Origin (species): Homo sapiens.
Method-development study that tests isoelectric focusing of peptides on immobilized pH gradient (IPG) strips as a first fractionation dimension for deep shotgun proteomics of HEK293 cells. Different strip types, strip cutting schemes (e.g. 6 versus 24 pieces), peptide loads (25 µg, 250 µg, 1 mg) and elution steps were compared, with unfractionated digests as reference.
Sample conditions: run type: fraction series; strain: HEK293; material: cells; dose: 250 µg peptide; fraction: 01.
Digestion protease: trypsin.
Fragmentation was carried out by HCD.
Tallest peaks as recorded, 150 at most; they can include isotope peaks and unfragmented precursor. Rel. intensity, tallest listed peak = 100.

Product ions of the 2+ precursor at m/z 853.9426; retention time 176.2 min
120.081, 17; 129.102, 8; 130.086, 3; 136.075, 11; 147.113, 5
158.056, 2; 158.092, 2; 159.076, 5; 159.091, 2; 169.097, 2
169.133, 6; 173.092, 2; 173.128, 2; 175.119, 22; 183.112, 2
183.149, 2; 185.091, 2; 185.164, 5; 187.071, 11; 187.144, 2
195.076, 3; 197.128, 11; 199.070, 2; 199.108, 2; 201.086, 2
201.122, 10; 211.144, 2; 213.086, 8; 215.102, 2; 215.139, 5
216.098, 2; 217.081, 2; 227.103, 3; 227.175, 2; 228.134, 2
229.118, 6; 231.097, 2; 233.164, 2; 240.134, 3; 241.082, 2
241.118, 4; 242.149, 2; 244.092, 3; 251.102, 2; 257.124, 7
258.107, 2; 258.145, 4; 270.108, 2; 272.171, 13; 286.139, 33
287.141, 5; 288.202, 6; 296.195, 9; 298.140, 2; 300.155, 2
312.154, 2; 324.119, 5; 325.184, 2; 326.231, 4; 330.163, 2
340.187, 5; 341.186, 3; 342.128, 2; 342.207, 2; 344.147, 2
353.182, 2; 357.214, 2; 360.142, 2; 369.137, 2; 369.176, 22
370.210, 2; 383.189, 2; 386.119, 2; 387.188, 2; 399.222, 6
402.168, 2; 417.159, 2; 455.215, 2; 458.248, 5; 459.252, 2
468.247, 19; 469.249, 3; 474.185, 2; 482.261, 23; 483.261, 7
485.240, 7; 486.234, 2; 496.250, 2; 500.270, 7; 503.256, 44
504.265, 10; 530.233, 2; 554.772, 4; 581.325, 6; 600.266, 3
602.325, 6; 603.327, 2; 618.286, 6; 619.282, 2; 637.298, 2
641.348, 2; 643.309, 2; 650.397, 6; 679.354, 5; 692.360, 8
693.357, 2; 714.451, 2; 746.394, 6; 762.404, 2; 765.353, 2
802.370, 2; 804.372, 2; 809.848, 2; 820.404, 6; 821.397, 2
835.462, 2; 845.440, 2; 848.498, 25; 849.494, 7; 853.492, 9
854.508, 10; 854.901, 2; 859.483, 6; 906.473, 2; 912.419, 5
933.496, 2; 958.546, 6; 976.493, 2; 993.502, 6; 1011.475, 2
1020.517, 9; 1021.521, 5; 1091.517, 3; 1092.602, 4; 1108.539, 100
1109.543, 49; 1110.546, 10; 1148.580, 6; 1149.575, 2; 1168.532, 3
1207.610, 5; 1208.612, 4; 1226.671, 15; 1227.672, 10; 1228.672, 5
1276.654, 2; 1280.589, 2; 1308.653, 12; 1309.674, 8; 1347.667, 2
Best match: DAVITVPVFFN[Deamidated]QAER (90%)
Monoisotopic mass: 1705.8675 Da | Error: +1.8 ppm | Matched intensity: 50% | Backbone bonds with an ion: 10 of 14 | Protein: Hypoxia up-regulated protein 1 (HYOU1, Q9Y4L1) | Location: 171-185 | Taxon: Homo sapiens | Residues the ladder does not order: D1-A2, P7-V8, Q12-E14
Peak identities:
175.12: y1
503.26: y4
618.29: y5
765.35: y6
912.42: y7
1108.54: y9
554.77: y9^2
1207.61: y10
1308.65: y11
187.07: b2
286.14: b3
399.22: b4
500.27: b5
158.09: y1-NH3
486.23: y4-NH3
600.27: y5-H2O
1091.52: y9-NH3
482.26: b5-H2O
581.33: b6-H2O
159.08: a2
258.15: a3
169.13: internal VP-CO
173.09: internal AE-CO
173.13: internal TV-CO
183.11: internal TV-H2O
187.14: internal IT-CO
197.13: internal VP
201.09: internal AE
201.12: internal TV
215.14: internal IT
216.10: internal N[Deamidated]Q-CO
244.09: internal N[Deamidated]Q
296.20: internal VPV
120.08: F immonium
287.14: b3 isotope
483.26: b5-H2O isotope
504.27: y4 isotope
1109.54: y9 isotope
1110.55: y9 2nd isotope
1208.61: y10 isotope